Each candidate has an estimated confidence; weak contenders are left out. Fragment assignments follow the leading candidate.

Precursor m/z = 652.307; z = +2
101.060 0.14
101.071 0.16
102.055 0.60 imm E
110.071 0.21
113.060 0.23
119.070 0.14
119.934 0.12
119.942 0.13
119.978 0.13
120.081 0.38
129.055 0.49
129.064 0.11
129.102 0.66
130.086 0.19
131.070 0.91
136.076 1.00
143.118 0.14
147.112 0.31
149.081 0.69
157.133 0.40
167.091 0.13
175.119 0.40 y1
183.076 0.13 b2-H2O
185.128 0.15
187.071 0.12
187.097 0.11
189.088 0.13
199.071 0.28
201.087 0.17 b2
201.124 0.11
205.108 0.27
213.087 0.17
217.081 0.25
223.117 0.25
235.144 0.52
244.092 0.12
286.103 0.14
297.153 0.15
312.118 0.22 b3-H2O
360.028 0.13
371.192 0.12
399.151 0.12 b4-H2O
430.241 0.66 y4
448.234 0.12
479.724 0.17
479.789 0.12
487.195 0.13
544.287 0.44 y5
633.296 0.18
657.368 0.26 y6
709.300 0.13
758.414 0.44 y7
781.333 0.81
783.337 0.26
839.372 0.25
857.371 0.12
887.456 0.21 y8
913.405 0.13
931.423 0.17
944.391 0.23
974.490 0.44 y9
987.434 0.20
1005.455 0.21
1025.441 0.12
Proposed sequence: (ac)-ASESETLNPSAR [confident, 99%]
Molecular formula: C52H86N16O23 | Theoretical neutral mass: 1302.6052 Da | Explained intensity: 24% | From protein: Lysine-specific demethylase 4A (KDM4A, O75164)

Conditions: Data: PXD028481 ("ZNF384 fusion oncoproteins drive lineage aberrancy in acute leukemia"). The specimen is from Homo sapiens. Enzymatic digestion was performed using trypsin. Acquisition details: instrument Q Exactive, fragmentation HCD.